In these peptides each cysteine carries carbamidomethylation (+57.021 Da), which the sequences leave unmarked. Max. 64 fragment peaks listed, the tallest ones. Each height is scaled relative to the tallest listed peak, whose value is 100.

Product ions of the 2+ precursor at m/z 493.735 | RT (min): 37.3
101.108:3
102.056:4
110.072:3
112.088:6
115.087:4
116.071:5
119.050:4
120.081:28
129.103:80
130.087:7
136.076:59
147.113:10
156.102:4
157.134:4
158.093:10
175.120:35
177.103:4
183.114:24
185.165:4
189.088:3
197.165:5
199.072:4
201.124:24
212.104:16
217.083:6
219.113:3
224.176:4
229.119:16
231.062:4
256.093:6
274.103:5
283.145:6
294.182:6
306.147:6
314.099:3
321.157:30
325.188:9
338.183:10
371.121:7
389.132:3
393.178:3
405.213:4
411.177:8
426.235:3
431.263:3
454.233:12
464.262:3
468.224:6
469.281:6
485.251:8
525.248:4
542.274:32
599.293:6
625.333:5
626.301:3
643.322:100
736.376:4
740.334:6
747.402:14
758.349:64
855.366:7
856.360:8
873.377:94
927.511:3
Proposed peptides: {"IDDTGFYR": "99%"}
Monoisotopic mass: 985.4505 Da
Matched intensity: 66%
Bonds covered: 7 of 7
Protein match: Dihydropyrimidinase (HMPREF9195_02030, A0AA87TE55)
Order not shown by the fragments: none
Ion assignments:
  112.088 immonium R-NH3
  120.081 immonium F
  136.076 immonium Y
  158.093 y1-NH3+
  175.120 y1+
  189.088 internal DT-CO
  199.072 internal DT-H2O
  201.124 a2+
  217.083 internal DT
  229.119 b2+
  231.062 internal DD
  256.093 internal DTG-H2O
  274.103 internal DTG
  306.147 internal TGF
  321.157 y2-NH3+
  338.183 y2+
  389.132 internal DDTG
  468.224 y3-NH3+
  485.251 y3+
  525.248 y4-NH3+
  542.274 y4+
  626.301 y5-NH3+
  643.322 y5+
  740.334 y6-H2O+
  758.349 y6+
  855.366 y7-H2O+
  873.377 y7+

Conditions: Experimental condition: material: cell pellet. Protease used: trypsin. What were the spectra measured on? Q Exactive.